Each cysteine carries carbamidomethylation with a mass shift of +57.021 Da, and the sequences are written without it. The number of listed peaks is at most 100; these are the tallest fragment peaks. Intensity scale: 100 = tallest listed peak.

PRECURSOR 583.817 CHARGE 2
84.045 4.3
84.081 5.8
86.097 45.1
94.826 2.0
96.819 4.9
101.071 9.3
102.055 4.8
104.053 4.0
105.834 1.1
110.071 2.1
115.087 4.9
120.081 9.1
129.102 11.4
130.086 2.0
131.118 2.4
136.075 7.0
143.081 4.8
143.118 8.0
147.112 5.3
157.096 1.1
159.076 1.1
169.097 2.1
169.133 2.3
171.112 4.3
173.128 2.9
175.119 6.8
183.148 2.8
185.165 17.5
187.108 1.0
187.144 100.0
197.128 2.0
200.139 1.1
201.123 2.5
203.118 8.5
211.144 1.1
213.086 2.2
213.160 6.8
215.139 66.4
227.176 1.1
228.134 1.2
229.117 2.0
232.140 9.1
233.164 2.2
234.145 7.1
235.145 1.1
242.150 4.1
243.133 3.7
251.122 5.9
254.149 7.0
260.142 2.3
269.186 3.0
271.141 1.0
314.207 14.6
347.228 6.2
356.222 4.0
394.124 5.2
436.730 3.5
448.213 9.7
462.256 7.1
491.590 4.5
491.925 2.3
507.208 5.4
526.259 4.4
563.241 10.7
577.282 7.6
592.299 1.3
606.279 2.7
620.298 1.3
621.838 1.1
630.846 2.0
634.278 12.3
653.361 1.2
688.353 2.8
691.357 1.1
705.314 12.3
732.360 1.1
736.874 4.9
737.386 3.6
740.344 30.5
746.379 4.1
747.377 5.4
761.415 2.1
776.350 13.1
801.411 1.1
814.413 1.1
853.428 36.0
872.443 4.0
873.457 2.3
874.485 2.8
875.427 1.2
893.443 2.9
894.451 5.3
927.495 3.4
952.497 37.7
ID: TLVIYDDLSK
Conf.: 99%
Molecular formula: C53H87N11O18 | Explained intensity: 61% | Bond coverage: 8 of 9 | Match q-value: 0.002 | Neutral mass: 1165.619 Da | Order not shown by the fragments: T1-L2
Ion assignments: 84.081 is Imm-K-NH3 | 86.097 is Imm-L/I | 129.102 is y(1)-H2O | 130.086 is y(1)-NH3 | 136.075 is Imm-Y | 147.112 is y(1) | 173.128 is int LS-CO | 185.165 is int LV-CO | 187.144 is a(2) | 197.128 is b(2)-H2O | 201.123 is int LS | 213.160 is int LV | 215.139 is b(2) | 229.117 is int DL | 234.145 is y(2) | 314.207 is b(3) | 347.228 is y(3) | 394.124 is int YDD | 462.256 is y(4) | 507.208 is int IYDD | 577.282 is y(5) | 740.344 is y(6) | 853.428 is y(7) | 952.497 is y(8)

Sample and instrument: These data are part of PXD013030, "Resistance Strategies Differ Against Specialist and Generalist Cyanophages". Recorded for this sample: organism: Synechococcus; treatment: cyanophage infection. Peptides were generated by digestion with trypsin. Recorded with HCD fragmentation (instrument: Q Exactive).